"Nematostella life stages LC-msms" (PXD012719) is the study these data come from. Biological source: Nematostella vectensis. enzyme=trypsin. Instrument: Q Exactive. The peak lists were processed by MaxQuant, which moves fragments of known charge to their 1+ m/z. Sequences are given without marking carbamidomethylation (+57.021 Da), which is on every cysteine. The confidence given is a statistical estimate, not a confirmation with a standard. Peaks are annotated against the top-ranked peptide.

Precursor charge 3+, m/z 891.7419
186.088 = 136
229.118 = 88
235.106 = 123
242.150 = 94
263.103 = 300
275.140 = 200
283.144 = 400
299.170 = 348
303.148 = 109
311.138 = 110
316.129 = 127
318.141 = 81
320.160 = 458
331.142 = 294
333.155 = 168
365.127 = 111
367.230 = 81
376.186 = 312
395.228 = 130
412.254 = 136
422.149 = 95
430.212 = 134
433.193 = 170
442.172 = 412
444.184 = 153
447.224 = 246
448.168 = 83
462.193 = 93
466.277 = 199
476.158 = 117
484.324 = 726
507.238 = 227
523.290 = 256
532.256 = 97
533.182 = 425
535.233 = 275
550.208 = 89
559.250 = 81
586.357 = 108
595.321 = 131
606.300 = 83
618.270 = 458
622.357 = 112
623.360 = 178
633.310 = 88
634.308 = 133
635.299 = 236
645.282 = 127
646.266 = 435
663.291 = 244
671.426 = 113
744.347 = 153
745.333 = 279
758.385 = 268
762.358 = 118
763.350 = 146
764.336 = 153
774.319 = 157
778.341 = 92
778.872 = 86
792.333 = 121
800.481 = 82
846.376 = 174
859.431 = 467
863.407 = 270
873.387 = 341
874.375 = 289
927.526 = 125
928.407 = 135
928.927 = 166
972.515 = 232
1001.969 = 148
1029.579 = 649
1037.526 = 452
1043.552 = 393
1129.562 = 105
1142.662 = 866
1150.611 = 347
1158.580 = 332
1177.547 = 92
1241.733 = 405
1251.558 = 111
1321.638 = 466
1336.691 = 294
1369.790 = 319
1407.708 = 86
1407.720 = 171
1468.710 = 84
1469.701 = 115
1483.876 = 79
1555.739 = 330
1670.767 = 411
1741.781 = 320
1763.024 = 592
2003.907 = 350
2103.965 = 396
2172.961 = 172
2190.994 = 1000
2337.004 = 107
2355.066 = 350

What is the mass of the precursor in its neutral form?
Neutral mass: 2672.204 Da; formula: (m/z − 1.00728) × 3.

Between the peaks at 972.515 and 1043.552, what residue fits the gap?
Between the peaks lies a gap of 71.037, matching alanine (A), for which the residue mass is 71.037.

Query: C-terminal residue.
It is lysine (K).

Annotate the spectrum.
y3 466.277, y4 595.321, y5 758.385, y6 859.431, y7 972.515, y8 1043.552, y9 1158.580, y10 1321.638, y11 1468.710, y12 1555.739, y13 1670.767, y16^2 1001.969, y17 2103.965, y18 2190.994, b3 320.160, int(FNA) 333.155, y11 M+1 1469.701

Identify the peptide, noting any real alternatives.
TAFYSTFNADSFYDALTYEYRK
Probability correct: 99%
Close rivals: -

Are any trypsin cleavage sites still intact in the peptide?
The peptide has 1, after R21.